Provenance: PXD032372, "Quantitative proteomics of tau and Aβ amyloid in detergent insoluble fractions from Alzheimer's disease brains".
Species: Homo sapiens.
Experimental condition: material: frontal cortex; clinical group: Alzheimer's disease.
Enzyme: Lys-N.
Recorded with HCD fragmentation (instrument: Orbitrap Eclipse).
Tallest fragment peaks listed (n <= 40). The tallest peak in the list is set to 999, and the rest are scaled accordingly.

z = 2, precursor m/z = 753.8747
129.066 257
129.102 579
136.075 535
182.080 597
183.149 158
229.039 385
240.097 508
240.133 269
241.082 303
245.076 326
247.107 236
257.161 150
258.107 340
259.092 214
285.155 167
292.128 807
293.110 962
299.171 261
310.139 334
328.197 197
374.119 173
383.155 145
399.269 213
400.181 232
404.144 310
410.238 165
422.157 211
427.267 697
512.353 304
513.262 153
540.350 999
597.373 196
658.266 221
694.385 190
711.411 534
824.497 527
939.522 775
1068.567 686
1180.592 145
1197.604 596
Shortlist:
#1 KQAVIGNLDEEQY [0.99]
Mods: none
Precursor mass error: -0.9 ppm
Backbone bonds with an ion: 11 of 12
From protein: Uncharacterized protein KIAA0513 (KIAA0513, O60268)
Species: Homo sapiens
Residues whose order the peaks leave open: K1-Q2
Fragment ions:
- Imm-Y, 136.075
- y1, 182.080
- internal-EQ-H2O, 240.097
- b2-NH3, 240.133
- internal-EE-H2O, 241.082
- internal-DE, 245.076
- b2, 257.161
- internal-EQ, 258.107
- internal-EE, 259.092
- internal-IGN, 285.155
- y2-H2O, 292.128
- y2-NH3, 293.110
- internal-QAV, 299.171
- y2, 310.139
- b3, 328.197
- internal-DEE, 374.119
- a4, 399.269
- internal-GNLD, 400.181
- b4-NH3, 410.238
- y3-NH3, 422.157
- b4, 427.267
- a5, 512.353
- b5, 540.350
- b6, 597.373
- b7-NH3, 694.385
- b7, 711.411
- b8, 824.497
- b9, 939.522
- b10, 1068.567
- b11-NH3, 1180.592
- b11, 1197.604